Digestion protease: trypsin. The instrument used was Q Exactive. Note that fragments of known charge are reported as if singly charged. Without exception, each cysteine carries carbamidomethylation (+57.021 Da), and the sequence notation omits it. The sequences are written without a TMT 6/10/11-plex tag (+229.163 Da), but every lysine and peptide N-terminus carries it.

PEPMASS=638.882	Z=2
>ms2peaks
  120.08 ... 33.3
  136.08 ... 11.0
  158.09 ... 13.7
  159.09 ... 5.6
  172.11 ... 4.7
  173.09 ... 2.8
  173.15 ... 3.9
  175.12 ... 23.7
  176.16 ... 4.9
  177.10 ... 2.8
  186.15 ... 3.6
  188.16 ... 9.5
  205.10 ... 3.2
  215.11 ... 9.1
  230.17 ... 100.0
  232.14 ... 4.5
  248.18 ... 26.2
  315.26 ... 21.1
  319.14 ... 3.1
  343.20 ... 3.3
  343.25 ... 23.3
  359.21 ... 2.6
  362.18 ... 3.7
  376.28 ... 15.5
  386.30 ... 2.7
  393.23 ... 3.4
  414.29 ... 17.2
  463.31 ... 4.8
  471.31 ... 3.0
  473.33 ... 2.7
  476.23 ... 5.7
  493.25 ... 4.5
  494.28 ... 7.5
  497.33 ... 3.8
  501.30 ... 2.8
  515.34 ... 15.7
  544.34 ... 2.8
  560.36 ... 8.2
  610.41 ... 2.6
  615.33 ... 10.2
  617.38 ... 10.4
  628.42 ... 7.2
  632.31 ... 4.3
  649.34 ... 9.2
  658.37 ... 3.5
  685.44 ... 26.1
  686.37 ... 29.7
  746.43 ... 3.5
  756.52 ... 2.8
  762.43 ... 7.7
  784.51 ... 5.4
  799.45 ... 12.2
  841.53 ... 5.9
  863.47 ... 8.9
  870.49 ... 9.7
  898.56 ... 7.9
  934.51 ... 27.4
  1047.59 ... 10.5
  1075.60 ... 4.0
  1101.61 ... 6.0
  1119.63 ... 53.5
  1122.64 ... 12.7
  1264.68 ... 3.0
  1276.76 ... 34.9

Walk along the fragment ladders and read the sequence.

At charge 2+, a precursor m/z of 638.882 gives a neutral mass of 1275.749 Da.

y ladder (C-terminus first), start = water + proton (19.018):
y1 175.12: +156.10 = R
y2 232.14: +57.02 = G
y? 493.25: +261.11 = perhaps F + N (order unknown)
y? 649.34: +156.09 = perhaps R, or G + V (order unknown)
y? 762.43: +113.09 = L/I
y? 863.47: +101.04 = T
y? 934.51: +71.04 = A
From the last y ion up to MH+: 342.25 = L/I with the terminal +229.16

The b series goes from the N-terminus, and its starting value is a proton (1.007):
b1 343.25: +342.24 = L/I with the terminal +229.16
b2 414.29: +71.04 = A
b3 515.34: +101.05 = T
b4 628.42: +113.08 = L/I
b5 685.44: +57.02 = G
b6 784.51: +99.07 = V
b7 841.53: +57.02 = G
b8 898.56: +57.03 = G
MH+ minus water minus the last b ion: 360.19 = residues left unassigned

b 898.56 plus y 232.14 differs from the neutral mass plus two protons by 147.06 = F

It matches IATLGVGGFGR, which is 1275.750 Da by calculation. Caveat: nothing in these steps tells L from I.

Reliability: 0.99
Explained peaks: y1 at 175.12, y2 at 232.14, y5 at 493.25, y7 at 649.34, y8 at 762.43, y9 at 863.47, y10 at 934.51, b1 at 343.25, b2 at 414.29, b3 at 515.34, b4 at 628.42, b5 at 685.44, b6 at 784.51, b7 at 841.53, b8 at 898.56, y1-NH3 at 158.09, y2-NH3 at 215.11, y3-NH3 at 362.18, y5-NH3 at 476.23, y7-NH3 at 632.31, b3-H2O at 497.33, b4-H2O at 610.41, a1 at 315.26, a2 at 386.30, a6 at 756.52, parent at 1276.76, int. GGFG at 319.14, int. ATLG at 343.20, Imm-F at 120.08, cleaved tag at 230.17